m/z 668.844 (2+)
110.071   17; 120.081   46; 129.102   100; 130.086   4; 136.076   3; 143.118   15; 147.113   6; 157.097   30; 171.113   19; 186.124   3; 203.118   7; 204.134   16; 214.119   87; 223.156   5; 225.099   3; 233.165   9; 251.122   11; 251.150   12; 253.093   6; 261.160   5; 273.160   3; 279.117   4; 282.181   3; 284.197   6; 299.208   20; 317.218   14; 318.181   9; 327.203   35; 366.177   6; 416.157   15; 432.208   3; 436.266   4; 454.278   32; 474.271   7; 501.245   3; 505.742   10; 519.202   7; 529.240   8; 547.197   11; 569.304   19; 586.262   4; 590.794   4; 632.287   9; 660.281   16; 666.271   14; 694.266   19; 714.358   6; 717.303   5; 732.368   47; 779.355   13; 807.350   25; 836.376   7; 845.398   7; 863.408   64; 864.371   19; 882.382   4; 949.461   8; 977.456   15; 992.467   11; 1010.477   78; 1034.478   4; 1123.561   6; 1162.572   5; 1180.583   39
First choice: [+43.0058]-IGLFMYDHLGK
Confidence in the match: high
PTMs: carbamylation on the N-terminus
Theoretical neutral mass: 1335.6645 Da
Share of listed intensity explained: 82%
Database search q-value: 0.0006
Observed mass: 1335.673 Da
Order not fixed by the main ion series: none
Marked peaks:
imm. H	110.071
imm. F	120.081
a1	129.102
y1-NH3	130.086
imm. Y	136.076
int. GL-CO	143.118
y1	147.113
b1	157.097
int. GL	171.113
a2	186.124
y2	204.134
b2	214.119
int. HL-CO	223.156
int. DH-CO	225.099
int. LF-CO	233.165
int. FM-CO	251.122
int. HL	251.150
int. DH	253.093
int. LF	261.160
int. FM	279.117
a3	299.208
y3	317.218
int. GLF	318.181
b3	327.203
int. DHL	366.177
int. YDH	416.157
y7²⁺	432.208
y4-H2O	436.266
y4	454.278
b4	474.271
y8²⁺	505.742
int. YDHL	529.240
int. MYDH	547.197
y5	569.304
y10²⁺	590.794
y6-H2O	714.358
y6	732.368
y7-H2O	845.398
y7	863.408
y8-H2O	992.467
y8	1010.477
y9	1123.561
y10-H2O	1162.572
y10	1180.583

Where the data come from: Digestion enzyme: trypsin. The fragments were produced by HCD.